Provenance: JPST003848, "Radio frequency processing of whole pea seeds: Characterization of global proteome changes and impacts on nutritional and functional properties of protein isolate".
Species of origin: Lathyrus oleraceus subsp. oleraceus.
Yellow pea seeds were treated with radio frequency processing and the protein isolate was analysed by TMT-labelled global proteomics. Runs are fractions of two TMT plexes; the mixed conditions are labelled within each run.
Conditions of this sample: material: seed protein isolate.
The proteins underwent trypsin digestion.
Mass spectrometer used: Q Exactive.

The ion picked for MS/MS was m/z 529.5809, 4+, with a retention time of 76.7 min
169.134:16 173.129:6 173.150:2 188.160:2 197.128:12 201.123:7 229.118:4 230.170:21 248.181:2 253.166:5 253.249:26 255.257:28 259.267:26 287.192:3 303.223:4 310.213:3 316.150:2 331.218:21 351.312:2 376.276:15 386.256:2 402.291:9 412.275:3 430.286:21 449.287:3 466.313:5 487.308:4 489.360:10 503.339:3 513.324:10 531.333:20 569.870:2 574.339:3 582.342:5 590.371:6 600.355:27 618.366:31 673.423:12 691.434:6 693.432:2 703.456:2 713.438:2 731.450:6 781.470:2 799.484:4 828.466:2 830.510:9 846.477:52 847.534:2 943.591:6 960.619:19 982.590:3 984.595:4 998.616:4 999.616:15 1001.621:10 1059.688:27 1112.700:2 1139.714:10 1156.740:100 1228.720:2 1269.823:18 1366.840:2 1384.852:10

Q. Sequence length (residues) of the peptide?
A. Length: 14 residues.

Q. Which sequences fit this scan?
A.
- [TMT6plex]-TVTSLDLPVLRW[Oxidation]LK[TMT6plex], probability 90%

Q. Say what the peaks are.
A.
mz,ion
169.134,int PV-CO
173.129,int VT-CO
197.128,int PV
201.123,int VT
229.118,int LD
230.170,intact tag
303.223,a1
310.213,int LPV
316.150,int SLD
331.218,b1
376.276,y1
386.256,y7 3+
402.291,a2
412.275,b2-H2O
430.286,b2
466.313,int PVLR
489.360,y2
503.339,a3
513.324,b3-H2O
531.333,b3
590.371,a4
600.355,b4-H2O
618.366,b4
673.423,y3-H2O
691.434,y3
703.456,a5
713.438,b5-H2O
731.450,b5
781.470,int PVLRW[Oxidation]L
828.466,b6-H2O
830.510,y4-NH3
846.477,b6
847.534,y4
943.591,y5-NH3
960.619,y5
1059.688,y6
1139.714,y7-NH3
1156.740,y7
1269.823,y8
1366.840,y9-H2O
1384.852,y9